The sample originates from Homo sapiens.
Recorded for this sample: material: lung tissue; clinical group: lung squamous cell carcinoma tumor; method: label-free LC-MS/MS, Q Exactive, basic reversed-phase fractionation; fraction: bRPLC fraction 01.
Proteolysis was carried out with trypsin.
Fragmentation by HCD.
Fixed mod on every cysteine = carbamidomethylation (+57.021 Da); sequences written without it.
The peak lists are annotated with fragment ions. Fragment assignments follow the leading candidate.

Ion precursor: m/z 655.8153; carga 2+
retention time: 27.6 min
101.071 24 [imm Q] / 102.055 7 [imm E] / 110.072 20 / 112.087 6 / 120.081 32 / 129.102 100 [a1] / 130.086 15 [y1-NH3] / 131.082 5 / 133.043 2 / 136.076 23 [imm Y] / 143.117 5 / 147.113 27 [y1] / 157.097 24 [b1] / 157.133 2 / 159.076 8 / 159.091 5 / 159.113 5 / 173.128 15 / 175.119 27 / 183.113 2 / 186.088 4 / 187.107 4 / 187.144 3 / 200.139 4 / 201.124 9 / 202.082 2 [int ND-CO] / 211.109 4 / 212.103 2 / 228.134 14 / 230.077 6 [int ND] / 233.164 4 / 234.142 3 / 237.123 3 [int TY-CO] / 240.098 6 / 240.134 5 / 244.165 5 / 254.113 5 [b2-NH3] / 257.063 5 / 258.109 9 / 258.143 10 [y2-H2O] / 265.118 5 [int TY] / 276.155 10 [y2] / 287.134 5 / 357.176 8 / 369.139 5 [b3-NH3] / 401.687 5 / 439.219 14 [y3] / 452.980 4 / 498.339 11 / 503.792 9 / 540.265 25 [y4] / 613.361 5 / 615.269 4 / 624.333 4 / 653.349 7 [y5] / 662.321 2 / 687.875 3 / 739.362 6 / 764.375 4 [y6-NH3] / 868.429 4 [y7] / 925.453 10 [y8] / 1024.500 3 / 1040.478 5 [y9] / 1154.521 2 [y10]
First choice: (carb)-LNDGSQITYEK 99%
Mods: carbamylation on the N-terminus
Elemental formula: C55H87N15O22
Organism: Homo sapiens
Neutral mass: 1309.616 Da